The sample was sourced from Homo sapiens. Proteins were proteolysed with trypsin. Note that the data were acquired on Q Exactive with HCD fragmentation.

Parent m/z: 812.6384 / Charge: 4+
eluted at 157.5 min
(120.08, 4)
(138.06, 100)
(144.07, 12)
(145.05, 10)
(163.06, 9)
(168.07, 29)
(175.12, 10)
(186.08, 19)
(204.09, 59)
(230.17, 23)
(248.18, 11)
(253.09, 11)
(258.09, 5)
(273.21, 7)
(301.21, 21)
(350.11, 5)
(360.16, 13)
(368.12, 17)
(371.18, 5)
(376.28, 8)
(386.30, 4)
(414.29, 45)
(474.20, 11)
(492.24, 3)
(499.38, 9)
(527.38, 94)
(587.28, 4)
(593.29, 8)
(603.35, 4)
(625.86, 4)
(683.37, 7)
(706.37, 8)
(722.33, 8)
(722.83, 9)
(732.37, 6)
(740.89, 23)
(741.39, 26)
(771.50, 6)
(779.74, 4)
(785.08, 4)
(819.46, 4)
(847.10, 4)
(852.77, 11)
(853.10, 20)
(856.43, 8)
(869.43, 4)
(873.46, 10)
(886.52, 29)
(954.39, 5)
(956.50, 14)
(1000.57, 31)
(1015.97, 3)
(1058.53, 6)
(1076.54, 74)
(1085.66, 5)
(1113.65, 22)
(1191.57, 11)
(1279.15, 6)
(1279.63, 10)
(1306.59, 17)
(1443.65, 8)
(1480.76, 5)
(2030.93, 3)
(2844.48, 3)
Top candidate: (tmt)-ALLPFDNLHDDPC(cam)LLTN(HexNAc2Hex3)R via the M+2 peak
Match confidence: high
Modified residues: a TMT 6/10/11-plex tag on the N-terminus, carbamidomethylation on C13 and an N-glycan of composition HexNAc2Hex3 on N17
Peak identities: 175.12 y1, 873.46 y7, 301.21 b1, 414.29 b2, 527.38 b3, 771.50 b5, 886.52 b6, 1000.57 b7, 1113.65 b8, 625.86 b9²⁺, 683.37 b10²⁺, 1480.76 b11, 740.89 b11²⁺, 869.43 b13²⁺, 856.43 y7-NH3, 732.37 b11-NH3²⁺, 273.21 a1, 386.30 a2, 499.38 a3, 1085.66 a8, 138.06 ox HexNAc fragment, 144.07 ox HexNAc fragment, 168.07 ox HexNAc-2H2O, 186.08 ox HexNAc-H2O, 204.09 ox HexNAc, 785.08 Y0³⁺, 852.77 Y1³⁺, 253.09 internal HD, 258.09 internal PC(cam), 360.16 internal PFD, 368.12 internal HDD, 371.18 internal PC(cam)L, 474.20 internal PFDN, 587.28 internal PFDNL, 120.08 F immonium, 230.17 cleaved tag, 741.39 b11²⁺ 13C, 853.10 Y1³⁺ 13C